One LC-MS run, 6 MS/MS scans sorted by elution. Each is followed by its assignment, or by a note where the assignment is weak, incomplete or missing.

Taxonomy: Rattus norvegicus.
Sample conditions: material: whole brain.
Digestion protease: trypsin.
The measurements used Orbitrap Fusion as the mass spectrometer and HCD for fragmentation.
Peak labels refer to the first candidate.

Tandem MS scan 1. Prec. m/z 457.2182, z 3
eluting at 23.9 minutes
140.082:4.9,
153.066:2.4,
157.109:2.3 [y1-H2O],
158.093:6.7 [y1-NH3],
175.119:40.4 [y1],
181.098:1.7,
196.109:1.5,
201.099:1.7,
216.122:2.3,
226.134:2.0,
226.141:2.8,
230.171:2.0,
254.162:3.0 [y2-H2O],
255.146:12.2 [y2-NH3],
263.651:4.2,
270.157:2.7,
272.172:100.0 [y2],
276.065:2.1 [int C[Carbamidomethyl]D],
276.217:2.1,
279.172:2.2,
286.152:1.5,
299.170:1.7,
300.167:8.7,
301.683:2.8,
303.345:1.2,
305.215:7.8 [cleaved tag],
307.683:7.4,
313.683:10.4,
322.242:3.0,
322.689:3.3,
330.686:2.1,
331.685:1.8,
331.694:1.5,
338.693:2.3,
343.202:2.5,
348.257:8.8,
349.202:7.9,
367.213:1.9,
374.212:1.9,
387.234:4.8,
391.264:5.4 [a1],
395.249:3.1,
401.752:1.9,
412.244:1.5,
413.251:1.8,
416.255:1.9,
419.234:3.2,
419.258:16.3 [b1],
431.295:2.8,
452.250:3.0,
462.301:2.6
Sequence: [TMTpro]-NMMAAC[Carbamidomethyl]DPR
Conf.: 0.80
Observed mass: 1368.633 Da

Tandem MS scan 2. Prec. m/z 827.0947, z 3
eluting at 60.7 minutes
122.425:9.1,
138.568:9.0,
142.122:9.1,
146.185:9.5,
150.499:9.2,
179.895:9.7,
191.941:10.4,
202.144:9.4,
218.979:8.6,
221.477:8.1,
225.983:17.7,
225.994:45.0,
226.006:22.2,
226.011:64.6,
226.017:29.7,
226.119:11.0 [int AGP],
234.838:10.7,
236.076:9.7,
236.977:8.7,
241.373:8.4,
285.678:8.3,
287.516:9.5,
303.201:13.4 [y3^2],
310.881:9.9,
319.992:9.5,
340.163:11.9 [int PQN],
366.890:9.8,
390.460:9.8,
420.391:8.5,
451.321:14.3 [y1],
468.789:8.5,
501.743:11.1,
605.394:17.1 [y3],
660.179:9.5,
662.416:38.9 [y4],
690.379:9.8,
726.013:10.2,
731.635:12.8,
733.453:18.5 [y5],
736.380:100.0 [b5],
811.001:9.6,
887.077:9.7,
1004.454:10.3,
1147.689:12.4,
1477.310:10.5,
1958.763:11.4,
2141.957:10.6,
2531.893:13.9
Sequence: [TMTpro]-TTGGDPQNSGDVGAGQAGPGK[TMTpro]
Conf.: 0.90
Observed mass: 2478.262 Da
Stretches of unproven order: T1-D5, P6-Q16, P19-G20

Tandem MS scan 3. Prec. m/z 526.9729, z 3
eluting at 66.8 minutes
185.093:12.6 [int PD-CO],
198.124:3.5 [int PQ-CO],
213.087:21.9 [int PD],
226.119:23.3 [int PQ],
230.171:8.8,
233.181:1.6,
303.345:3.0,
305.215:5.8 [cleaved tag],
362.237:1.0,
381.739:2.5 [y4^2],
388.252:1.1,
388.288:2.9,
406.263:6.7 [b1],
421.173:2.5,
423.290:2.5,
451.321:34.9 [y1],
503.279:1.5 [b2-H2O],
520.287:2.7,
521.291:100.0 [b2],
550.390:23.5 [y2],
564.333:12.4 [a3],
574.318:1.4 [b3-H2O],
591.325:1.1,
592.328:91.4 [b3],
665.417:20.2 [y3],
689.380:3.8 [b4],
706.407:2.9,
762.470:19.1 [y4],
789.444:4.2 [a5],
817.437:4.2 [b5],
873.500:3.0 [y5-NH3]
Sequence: [TMTpro]-TDAPQPDVK[TMTpro]
Conf.: 0.99
Source protein: Calnexin (Canx, P35565)
Taxon: Rattus norvegicus
Observed mass: 1577.897 Da
Stretches of unproven order: none

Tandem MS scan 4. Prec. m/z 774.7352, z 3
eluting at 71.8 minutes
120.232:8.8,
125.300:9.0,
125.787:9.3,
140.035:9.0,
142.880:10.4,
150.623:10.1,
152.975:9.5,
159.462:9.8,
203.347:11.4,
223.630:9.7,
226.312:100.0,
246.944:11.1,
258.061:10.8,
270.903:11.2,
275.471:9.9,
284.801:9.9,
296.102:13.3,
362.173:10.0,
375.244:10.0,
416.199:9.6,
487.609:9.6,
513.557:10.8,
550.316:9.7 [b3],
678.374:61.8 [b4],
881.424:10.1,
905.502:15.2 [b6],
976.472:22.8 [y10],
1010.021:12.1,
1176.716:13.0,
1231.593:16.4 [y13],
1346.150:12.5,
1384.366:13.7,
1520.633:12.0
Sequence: [TMTpro]-STGQLNVSPGTPSGSTATAER
Conf.: 0.90
Observed mass: 2321.184 Da
Stretches of unproven order: S1-G3, L5-N6, V7-S8, P9-T11, P12-R21

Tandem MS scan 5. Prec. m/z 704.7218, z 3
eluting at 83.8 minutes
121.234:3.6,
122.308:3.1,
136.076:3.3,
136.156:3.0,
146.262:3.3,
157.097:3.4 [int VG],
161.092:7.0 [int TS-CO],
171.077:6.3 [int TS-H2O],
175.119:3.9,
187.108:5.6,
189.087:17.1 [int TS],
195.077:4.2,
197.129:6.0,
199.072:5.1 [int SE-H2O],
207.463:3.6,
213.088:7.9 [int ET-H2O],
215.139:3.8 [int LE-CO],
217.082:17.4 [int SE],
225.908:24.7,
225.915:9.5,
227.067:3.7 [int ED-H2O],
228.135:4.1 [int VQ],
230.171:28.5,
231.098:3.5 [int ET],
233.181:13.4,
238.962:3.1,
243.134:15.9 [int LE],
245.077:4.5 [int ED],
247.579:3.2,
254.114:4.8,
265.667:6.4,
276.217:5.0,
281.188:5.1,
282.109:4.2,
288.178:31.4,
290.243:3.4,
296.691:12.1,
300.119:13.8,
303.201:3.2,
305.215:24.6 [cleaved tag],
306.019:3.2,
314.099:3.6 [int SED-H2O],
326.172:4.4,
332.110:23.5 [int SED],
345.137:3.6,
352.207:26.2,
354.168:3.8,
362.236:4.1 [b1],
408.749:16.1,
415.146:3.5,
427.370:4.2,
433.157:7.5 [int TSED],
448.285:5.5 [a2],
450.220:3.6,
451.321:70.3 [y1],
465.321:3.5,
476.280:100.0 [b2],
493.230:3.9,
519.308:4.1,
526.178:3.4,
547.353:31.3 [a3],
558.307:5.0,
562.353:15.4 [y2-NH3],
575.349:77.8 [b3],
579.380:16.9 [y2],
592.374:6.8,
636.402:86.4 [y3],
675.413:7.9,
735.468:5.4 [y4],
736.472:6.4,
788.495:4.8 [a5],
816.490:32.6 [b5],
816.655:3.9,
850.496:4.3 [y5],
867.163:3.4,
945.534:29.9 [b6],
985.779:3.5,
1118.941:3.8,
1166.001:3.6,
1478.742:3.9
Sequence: [TMTpro]-GNVQLETSEDVGQK[TMTpro]
Conf.: 0.99
Source protein: Inositol-trisphosphate 3-kinase A (Itpka, P17105)
Taxon: Rattus norvegicus
Observed mass: 2111.144 Da
Stretches of unproven order: Q4-L5, T7-E9

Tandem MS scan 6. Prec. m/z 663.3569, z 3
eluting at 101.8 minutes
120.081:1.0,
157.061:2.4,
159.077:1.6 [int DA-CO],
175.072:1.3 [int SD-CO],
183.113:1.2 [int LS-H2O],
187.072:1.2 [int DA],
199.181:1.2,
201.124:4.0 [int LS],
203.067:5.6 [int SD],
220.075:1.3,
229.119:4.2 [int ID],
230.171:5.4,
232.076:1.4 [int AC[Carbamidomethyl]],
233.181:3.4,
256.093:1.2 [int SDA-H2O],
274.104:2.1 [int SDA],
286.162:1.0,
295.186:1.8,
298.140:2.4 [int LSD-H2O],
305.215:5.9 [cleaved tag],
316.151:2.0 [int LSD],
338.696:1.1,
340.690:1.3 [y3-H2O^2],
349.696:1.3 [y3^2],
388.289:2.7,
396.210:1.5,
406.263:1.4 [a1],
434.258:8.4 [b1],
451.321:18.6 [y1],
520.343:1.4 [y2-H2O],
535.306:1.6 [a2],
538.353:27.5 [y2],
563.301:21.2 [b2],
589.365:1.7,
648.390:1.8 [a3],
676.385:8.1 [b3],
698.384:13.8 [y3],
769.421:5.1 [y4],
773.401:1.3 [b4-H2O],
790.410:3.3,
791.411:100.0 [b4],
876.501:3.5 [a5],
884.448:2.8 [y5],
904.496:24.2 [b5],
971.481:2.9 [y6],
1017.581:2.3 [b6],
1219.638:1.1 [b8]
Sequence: [TMTpro]-EEIDILSDAC[Carbamidomethyl]SK[TMTpro]
Conf.: 0.99
Source protein: Mitochondrial proton/calcium exchanger protein (Letm1, Q5XIN6)
Taxon: Rattus norvegicus
Observed mass: 1987.049 Da
Stretches of unproven order: none